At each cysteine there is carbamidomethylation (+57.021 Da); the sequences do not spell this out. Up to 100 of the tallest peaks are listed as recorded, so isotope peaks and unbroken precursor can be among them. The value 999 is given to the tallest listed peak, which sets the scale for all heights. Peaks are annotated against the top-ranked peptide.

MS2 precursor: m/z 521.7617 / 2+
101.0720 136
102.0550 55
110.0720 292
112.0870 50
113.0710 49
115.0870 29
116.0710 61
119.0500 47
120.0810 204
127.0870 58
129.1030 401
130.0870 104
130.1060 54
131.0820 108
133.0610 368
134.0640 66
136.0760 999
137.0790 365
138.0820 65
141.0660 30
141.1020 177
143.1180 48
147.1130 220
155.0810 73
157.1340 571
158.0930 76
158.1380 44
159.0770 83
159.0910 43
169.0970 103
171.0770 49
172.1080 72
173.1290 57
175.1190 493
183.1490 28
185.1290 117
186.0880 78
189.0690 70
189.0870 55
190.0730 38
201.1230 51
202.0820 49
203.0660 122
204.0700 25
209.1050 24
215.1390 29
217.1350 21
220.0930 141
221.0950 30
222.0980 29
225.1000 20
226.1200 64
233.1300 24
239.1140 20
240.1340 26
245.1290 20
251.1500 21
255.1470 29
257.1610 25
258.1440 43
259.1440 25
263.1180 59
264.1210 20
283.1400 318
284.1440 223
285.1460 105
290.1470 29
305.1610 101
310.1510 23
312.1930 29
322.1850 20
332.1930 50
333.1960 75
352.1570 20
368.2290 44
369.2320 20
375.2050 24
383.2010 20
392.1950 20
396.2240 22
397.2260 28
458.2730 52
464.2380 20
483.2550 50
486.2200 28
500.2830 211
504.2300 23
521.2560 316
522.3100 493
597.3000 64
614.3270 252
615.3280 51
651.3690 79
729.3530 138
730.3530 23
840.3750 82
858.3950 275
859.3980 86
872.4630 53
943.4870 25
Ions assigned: 102.0550 -> immonium E, 112.0870 -> immonium R-NH3, 157.1340 -> a2, 158.0930 -> y1-NH3, 158.1380 -> a2 13C, 175.1190 -> y1, 185.1290 -> b2, 290.1470 -> y2, 483.2550 -> y4-NH3, 500.2830 -> y4, 597.3000 -> y5-NH3, 614.3270 -> y5, 615.3280 -> y5 13C, 729.3530 -> y6, 730.3530 -> y6 13C, 858.3950 -> y7, 859.3980 -> y7 13C
Sequence: AIEDNPIDR
ID confidence: confident, 99%
Molecular formula: C43H71N13O17
Precursor error: -0.2 ppm
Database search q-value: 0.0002
Protein match: Acetyltransferase (NCU04583, Q1K655)
Species: Neurospora crassa
Observed mass: 1041.509 Da

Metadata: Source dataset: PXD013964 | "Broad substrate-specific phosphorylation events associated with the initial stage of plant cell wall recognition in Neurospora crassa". The analysed material came from Neurospora crassa. Recorded for this sample: strain: FGSC 2489; genotype: wild type; medium: Vogel's salts, pre-grown on 2% sucrose; treatment: D-galacturonic acid + L-rhamnose; dose: 1 mM each; time: 2 minute. Proteolytic enzyme: trypsin. Recorded on Q Exactive.